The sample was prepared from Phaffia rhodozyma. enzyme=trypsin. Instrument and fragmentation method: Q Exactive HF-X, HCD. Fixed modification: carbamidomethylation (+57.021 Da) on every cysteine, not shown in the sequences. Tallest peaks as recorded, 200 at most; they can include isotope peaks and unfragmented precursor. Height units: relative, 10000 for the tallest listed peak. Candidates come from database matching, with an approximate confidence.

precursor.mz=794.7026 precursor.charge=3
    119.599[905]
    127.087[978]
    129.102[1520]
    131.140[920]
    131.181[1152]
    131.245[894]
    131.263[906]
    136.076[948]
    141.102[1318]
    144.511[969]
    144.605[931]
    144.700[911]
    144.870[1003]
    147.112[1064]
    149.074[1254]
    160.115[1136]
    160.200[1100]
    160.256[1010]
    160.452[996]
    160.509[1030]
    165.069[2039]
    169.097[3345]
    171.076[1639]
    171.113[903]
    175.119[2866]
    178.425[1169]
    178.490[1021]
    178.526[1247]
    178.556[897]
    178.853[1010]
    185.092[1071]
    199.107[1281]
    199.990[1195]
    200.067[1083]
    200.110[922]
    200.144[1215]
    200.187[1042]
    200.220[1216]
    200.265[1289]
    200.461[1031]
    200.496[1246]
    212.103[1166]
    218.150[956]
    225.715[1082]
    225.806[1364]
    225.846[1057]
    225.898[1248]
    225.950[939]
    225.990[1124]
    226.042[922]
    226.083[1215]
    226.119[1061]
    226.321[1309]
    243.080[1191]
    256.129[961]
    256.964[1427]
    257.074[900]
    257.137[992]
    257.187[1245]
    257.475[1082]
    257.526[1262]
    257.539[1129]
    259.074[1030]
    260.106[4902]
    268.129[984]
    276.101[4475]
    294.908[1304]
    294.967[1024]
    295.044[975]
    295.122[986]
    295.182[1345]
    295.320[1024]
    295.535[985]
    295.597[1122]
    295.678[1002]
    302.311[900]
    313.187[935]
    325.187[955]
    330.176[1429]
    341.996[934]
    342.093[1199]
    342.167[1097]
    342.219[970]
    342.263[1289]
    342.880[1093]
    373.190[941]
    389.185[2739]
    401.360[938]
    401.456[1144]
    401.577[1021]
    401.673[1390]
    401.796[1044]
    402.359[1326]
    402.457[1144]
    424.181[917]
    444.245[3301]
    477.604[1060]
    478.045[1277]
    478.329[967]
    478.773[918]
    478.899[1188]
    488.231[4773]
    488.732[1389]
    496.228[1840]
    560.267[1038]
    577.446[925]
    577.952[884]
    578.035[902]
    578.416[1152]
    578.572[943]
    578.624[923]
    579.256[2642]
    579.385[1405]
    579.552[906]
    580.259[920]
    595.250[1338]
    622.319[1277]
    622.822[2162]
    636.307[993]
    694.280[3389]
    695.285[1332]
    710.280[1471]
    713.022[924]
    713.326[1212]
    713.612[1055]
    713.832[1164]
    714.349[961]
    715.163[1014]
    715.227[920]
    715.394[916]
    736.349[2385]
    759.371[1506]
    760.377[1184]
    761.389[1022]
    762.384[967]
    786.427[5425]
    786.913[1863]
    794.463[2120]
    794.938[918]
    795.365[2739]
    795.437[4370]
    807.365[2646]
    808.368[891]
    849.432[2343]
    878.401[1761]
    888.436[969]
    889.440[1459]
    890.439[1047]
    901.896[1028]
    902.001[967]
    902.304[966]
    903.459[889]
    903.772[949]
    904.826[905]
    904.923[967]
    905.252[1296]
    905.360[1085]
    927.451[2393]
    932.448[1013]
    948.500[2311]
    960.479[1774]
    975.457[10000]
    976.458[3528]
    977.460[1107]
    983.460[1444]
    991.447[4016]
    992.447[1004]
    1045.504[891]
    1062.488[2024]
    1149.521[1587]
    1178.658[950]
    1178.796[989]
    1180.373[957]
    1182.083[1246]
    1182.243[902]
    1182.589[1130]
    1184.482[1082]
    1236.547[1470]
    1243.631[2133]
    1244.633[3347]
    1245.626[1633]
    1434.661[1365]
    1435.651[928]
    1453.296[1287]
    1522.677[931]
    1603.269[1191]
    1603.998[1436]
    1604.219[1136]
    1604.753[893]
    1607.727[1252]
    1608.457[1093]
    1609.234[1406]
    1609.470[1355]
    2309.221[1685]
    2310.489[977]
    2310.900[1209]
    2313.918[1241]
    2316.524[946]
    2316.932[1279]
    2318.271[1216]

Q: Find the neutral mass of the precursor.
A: The calculation (m/z − 1.00728) × 3 returns 2381.086 Da.

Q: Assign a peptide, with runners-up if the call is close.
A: M(ox)QLTEK(gg)SPTSSSPALDASMDR
ID confidence: very high

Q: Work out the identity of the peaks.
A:
ion	m/z
y1	175.119
b2-CH4SO	212.103
int(SPA)	256.129
b2-NH3	259.074
b2	276.101
b3-CH4SO	325.187
b3	389.185
y9++	488.231
y9++ iso1	488.732
int(TEK(gg)S)	560.267
y5	579.256
y5 iso1	580.259
y6	694.280
y6 iso1	695.285
y7	807.365
y7 iso1	808.368
y8	878.401
y9	975.457
y9 iso1	976.458
y9 iso2	977.460
b8	1045.504
y10	1062.488
y11	1149.521
y12	1236.547
y14	1434.661